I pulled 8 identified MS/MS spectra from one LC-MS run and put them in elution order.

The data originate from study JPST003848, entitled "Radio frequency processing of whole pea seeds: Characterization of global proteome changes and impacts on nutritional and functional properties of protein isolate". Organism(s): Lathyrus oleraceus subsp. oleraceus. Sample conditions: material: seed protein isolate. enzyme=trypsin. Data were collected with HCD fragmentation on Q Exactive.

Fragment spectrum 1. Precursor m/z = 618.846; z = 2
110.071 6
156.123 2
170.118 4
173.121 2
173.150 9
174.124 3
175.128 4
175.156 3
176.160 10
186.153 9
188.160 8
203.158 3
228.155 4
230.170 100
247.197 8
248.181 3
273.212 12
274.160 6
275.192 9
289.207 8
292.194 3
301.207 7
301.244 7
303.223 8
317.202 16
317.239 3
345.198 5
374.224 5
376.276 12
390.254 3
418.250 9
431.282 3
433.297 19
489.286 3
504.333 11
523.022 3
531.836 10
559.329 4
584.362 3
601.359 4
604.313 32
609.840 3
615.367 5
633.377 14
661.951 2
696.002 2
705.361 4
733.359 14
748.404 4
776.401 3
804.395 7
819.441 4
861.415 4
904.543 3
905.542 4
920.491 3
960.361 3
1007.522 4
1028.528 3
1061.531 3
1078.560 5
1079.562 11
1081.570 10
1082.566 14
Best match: [TMT6plex]-STADEAGK[TMT6plex] (0.99)
Ions assigned: whole tag (230.170), b4 (604.313), y2 (433.297), b1 (317.202), b5 (733.359), y4 (633.377), y1 (376.276), y3 (504.333), b2 (418.250), a1 (289.207), b6 (804.395), y4-H2O (615.367), b7 (861.415), a5 (705.361), y6 (819.441), y5 (748.404), a2 (390.254), a6 (776.401), b3 (489.286), y7 (920.491), p-H2O^2 (609.840)

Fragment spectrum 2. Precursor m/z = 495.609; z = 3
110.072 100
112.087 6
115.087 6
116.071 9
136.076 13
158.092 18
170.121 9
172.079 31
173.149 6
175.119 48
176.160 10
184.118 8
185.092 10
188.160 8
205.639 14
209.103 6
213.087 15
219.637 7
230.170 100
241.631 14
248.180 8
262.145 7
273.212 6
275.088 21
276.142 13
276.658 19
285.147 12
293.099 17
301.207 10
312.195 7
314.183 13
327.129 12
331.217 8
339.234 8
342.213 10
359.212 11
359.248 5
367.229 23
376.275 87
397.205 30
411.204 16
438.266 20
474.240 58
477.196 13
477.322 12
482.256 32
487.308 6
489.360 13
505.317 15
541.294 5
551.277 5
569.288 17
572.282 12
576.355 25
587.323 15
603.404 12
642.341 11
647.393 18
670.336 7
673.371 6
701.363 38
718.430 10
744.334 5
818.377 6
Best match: [TMT6plex]-HDSTPDNLK[TMT6plex] (0.98)
Ions assigned: imm(H) (110.072), whole tag (230.170), y1 (376.275), b2 (482.256), b1 (367.229), b3 (569.288), b2^2 (241.631), y2 (489.360), b3-H2O^2 (276.142), y3 (603.404), b3^2 (285.147), internal-PDN (327.129), a4 (642.341), y4 (718.430), a1 (339.234), b1^2 (184.118), b4 (670.336), y1-NH3 (359.248), b3-H2O (551.277), a3 (541.294)
Likely also present: [TMT6plex]-EDINHAAEK[TMT6plex] (3+, m/z 495.61): b2 (474.240), y2 (505.317), y3 (576.355), b3 (587.323), y4 (647.393), b4 (701.363)

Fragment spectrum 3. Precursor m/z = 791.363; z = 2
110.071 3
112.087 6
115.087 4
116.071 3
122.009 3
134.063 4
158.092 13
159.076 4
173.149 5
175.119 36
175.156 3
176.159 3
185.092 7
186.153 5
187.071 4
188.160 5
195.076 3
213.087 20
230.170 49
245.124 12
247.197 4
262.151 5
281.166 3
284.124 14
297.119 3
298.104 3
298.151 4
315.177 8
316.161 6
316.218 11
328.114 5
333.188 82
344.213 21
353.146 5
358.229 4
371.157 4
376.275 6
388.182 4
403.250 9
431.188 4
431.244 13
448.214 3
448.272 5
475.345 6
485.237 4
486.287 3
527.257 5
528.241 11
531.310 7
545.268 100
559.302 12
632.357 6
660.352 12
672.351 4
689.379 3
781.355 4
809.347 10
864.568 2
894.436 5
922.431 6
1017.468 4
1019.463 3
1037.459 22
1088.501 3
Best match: [+229.1629]-NSQTC[+45.9877]LDPDASR (0.90)
Ions assigned: y5 (545.268), y3 (333.188), whole tag (230.170), y1 (175.119), b7 (1037.459), b1 (344.213), internal-DP (213.087), internal-PDA (284.124), y1-NH3 (158.092), b2 (431.244), b3 (559.302), b4 (660.352), y2-NH3 (245.124), y5-NH3 (528.241), a1 (316.218), b5 (809.347), a2 (403.250), y3-H2O (315.177), internal-DP-CO (185.092), a3 (531.310), imm(R-NH3) (112.087), b6 (922.431), a4 (632.357), y3-NH3 (316.161), y2 (262.151), internal-DPD (328.114), y5-H2O (527.257), a6 (894.436), internal-AS (159.076), a5 (781.355), y4-NH3 (431.188), internal-PDAS (371.157), internal-DA (187.071), y4 (448.214)

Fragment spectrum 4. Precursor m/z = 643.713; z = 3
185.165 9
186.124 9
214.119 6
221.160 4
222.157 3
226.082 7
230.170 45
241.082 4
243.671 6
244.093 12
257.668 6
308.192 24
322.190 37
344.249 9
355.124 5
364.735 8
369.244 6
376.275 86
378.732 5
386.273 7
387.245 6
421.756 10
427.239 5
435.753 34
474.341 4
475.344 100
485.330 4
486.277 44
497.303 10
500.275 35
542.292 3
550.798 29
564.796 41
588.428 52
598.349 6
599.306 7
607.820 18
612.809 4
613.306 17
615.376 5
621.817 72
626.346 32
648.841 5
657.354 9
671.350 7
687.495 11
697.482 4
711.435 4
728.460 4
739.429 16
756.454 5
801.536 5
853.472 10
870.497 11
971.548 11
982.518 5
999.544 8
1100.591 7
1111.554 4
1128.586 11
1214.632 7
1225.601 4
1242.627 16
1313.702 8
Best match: [TMT6plex]-RQEINEENVIVK[TMT6plex] (0.99)
Ions assigned: y2 (475.344), y1 (376.275), b8^2 (621.817), y3 (588.428), whole tag (230.170), b7^2 (564.796), b3^2 (322.190), b6^2 (500.275), b5^2 (435.753), b3-NH3 (626.346), b8-NH3^2 (613.306), b8 (1242.627), b4-NH3 (739.429), internal-NE (244.093), b5 (870.497), a6 (971.548), y4 (687.495), b7 (1128.586), b2-NH3 (497.303), b5-NH3 (853.472), y4^2 (344.249), internal-NV-CO (186.124), b6 (999.544), a7 (1100.591), b9^2 (671.350), a8 (1214.632), internal-NE-H2O (226.082), b1 (386.273), b2^2 (257.668), internal-NV (214.119), b4^2 (378.732), b5-NH3^2 (427.239), a3 (615.376), y5 (801.536), b4 (756.454), b6-NH3 (982.518), b8-H2O^2 (612.809), b8-NH3 (1225.601), b7-NH3 (1111.554), a4 (728.460)

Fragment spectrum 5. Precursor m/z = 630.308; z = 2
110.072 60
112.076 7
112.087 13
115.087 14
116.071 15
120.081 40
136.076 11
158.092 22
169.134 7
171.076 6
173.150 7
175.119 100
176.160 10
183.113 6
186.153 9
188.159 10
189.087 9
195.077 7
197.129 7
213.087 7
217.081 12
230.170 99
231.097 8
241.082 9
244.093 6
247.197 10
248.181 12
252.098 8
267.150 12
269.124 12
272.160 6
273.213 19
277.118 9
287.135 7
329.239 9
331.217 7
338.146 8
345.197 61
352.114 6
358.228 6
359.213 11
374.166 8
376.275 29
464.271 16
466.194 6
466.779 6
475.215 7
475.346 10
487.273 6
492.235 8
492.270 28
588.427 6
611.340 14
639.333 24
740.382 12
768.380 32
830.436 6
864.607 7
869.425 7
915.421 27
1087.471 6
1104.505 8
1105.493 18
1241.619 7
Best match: [TMT6plex]-DFFETSER (0.99)
Ions assigned: y1 (175.119), whole tag (230.170), b1 (345.197), imm(F) (120.081), b4 (768.380), b2 (492.270), y7 (915.421), b3 (639.333), y1-NH3 (158.092), a2 (464.271), a3 (611.340), imm(R-NH3) (112.087), internal-SE (217.081), a4 (740.382), internal-TS (189.087), internal-FE (277.118), internal-ET (231.097), y3-NH3 (374.166), internal-ET-H2O (213.087), b5 (869.425), y2-NH3 (287.135), y4-NH3 (475.215), internal-TS-H2O (171.076)

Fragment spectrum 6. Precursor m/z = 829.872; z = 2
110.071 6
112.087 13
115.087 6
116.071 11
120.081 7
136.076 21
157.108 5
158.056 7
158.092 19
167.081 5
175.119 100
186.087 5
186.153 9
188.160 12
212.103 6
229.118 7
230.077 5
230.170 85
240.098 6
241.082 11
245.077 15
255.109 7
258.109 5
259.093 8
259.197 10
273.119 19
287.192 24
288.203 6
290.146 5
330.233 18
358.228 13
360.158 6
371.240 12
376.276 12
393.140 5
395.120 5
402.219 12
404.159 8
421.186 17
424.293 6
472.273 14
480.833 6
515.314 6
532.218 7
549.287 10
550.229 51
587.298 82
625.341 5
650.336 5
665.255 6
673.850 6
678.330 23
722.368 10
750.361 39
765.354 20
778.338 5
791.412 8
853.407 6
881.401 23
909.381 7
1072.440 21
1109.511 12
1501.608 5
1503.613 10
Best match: [TMT6plex]-GANDYMLDEMDR (0.99)
Ions assigned: y1 (175.119), whole tag (230.170), b4 (587.298), y4 (550.229), b5 (750.361), b1 (287.192), b6 (881.401), imm(Y) (136.076), y8 (1072.440), y2-NH3 (273.119), y1-NH3 (158.092), a2 (330.233), y3 (421.186), internal-DE (245.077), b3 (472.273), imm(R-NH3) (112.087), b2 (358.228), b8 (1109.511), a1 (259.197), a5 (722.368), y3-NH3 (404.159), y4-H2O (532.218), y7 (909.381), internal-LD (229.118), y5 (665.255), internal-MLD (360.158), a6 (853.407), y6 (778.338), internal-ND (230.077), y2 (290.146), y1-H2O (157.108), internal-AN (186.087), internal-NDY (393.140)

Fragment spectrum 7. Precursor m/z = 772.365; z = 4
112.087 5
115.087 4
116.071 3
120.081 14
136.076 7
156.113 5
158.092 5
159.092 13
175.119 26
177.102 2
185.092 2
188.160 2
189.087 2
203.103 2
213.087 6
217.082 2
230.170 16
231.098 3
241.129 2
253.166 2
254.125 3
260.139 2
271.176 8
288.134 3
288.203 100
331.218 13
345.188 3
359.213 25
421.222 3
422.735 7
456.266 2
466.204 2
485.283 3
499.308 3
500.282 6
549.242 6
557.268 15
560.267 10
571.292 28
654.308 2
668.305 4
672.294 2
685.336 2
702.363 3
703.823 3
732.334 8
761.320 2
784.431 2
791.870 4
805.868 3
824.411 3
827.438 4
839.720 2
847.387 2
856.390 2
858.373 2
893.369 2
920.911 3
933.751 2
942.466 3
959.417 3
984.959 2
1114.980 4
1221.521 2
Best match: [TMT6plex]-EPDNRYDSEAGFTETWDSTRPDLR (0.99)
Ions assigned: y2 (288.203), b3 (571.292), y1 (175.119), b1 (359.213), whole tag (230.170), imm(F) (120.081), imm(W) (159.092), a1 (331.218), b7^2 (560.267), y2-NH3 (271.176), b11^2 (732.334), y7^2 (422.735), imm(Y) (136.076), y4 (500.282), internal-PD (213.087), internal-DNRY (549.242), y1-NH3 (158.092), imm(R-NH3) (112.087), b9^2 (668.305), y7-NH3 (827.438), b12^2 (805.868), y8-NH3 (942.466), b5-NH3 (824.411), internal-TW (288.134), b14^2 (920.911), internal-STR (345.188), b5^2 (421.222), b10^2 (703.823), internal-TE (231.098), internal-TW-CO (260.139), internal-PDNRYD (761.320), internal-ST (189.087), b13-H2O^2 (847.387), b4 (685.336), internal-PD-CO (185.092), b13^2 (856.390), internal-SE (217.082), internal-TE-CO (203.103), b22^3 (933.751), b2 (456.266)

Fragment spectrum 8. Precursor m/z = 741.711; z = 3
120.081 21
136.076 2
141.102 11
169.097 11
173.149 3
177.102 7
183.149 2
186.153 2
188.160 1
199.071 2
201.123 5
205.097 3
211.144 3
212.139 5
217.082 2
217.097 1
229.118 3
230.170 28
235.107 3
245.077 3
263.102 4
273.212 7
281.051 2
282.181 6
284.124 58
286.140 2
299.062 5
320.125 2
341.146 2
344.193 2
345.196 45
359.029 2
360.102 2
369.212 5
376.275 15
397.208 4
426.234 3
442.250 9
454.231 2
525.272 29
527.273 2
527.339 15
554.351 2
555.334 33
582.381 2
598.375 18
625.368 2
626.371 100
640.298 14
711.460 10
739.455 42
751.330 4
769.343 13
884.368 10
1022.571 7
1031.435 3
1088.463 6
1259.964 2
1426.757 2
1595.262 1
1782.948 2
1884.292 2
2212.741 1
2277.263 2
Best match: [+229.1629]-DPLAIPADLGFDEDC[+45.9877]K[+229.1629] (0.90)
Ions assigned: b4 (626.371), internal-PAD (284.124), b1 (345.196), b5 (739.455), b3 (555.334), y2 (525.272), whole tag (230.170), imm(F) (120.081), a4 (598.375), y1 (376.275), a3 (527.339), y3 (640.298), y4 (769.343), internal-PA-CO (141.102), internal-PA (169.097), y5 (884.368), a5 (711.460), b2 (442.250), b8 (1022.571), internal-GF-CO (177.102), y7 (1088.463), internal-PLA (282.181), internal-DL-CO (201.123), y4-H2O (751.330), internal-FD (263.102), internal-IPAD (397.208), internal-DE (245.077), y6 (1031.435), internal-GF (205.097), internal-DL (229.118), internal-PL (211.144), internal-FD-CO (235.107), internal-PL-CO (183.149), internal-DE-CO (217.082), internal-DED (360.102), internal-DLG (286.140), internal-GFD (320.125), internal-PADLG (454.231)